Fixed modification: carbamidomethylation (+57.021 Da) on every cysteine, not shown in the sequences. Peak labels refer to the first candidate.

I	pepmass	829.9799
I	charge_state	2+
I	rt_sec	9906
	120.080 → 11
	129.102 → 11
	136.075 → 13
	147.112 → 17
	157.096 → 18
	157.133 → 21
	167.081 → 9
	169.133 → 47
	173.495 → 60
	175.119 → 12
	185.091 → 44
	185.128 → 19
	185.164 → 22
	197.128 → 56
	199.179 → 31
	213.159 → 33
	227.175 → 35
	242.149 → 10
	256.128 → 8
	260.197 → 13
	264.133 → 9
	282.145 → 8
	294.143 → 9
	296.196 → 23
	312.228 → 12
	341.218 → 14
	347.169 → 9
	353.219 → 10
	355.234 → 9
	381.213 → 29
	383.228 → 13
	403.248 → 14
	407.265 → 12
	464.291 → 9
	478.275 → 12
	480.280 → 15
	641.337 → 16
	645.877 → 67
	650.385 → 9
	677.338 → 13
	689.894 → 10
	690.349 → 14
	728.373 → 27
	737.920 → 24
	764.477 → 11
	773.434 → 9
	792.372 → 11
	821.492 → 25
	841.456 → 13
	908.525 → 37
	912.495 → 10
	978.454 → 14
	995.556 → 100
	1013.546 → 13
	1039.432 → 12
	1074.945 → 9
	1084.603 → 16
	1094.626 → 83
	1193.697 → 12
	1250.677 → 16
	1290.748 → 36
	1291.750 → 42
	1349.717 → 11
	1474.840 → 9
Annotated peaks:
147.11  y1 +K
260.20  y2 +I
407.27  y3 +F
764.48  y6 +PFL
821.49  y7 +G
908.53  y8 +S
995.56  y9 +S
1094.63  y10 +V
1193.70  y11 +V
1290.75  y12 +P
645.88  y12 2+
1474.84  y14 +PS
737.92  y14 2+
773.43  y15 2+ +A
185.13  b2 +IA
129.10  y1-H2O
650.39  y5-NH3
157.13  a2
256.13  APS internal
264.13  PSP-H2O internal
282.15  PSP internal
296.20  PVV internal
381.21  PSPV internal
383.23  SPVV internal
480.28  PSPVV internal
120.08  imm F
1291.75  y12 13C
Putative peptide: IAPSPVVSSGPFLFIK (prob. 99%)
Formula: C81H127N17O20
Monoisotopic mass: 1657.9443 Da
Precursor mass error: +0.6 ppm
Intensity explained: 49%
Bond coverage: 12 of 15
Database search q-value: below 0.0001
Neutral mass: 1657.945 Da
Residues the ladder does not order: P3-S4, P11-L13

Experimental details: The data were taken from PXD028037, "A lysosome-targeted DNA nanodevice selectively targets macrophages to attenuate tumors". Sample source (organism): Mus musculus. Proteins were proteolysed with trypsin. The fragmentation method was HCD, and the measurements were made on Orbitrap Fusion Lumos.